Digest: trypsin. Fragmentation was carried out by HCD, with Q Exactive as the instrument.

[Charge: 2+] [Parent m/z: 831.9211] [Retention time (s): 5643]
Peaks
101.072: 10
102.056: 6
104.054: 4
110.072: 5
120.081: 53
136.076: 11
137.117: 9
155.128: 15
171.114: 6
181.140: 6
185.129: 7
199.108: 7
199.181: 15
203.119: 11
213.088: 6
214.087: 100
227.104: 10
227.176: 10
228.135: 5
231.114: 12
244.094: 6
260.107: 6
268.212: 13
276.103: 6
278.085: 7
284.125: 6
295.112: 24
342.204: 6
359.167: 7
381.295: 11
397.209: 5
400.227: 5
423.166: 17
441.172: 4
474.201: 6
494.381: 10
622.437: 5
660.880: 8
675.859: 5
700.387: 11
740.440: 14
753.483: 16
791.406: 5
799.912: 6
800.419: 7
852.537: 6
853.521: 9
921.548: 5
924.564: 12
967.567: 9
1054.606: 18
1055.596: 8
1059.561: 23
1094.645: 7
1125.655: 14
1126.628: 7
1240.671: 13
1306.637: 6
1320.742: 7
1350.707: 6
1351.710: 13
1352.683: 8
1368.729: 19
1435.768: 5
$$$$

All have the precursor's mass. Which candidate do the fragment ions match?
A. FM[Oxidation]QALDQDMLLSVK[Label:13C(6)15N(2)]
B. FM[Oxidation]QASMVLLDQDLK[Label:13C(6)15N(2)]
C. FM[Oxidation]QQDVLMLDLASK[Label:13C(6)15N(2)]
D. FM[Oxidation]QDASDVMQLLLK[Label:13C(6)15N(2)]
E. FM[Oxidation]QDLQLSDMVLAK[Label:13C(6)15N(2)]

Which one? D, FM[Oxidation]QDASDVMQLLLK[Label:13C(6)15N(2)].

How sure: 0.99
Fragment ions:
101.072  immonium Q
104.054  immonium M
120.081  immonium F
137.117  y1-H2O
155.128  y1
231.114  b2-CH4SO
268.212  y2
295.112  b2
381.295  y3
423.166  b3
474.201  b4-CH4SO
494.381  y4
622.437  y5
675.859  y12-H2O++
753.483  y6
852.537  y7
967.567  y8
1054.606  y9
1125.655  y10
1240.671  y11
1350.707  y12-H2O
1351.710  y12-NH3
1368.729  y12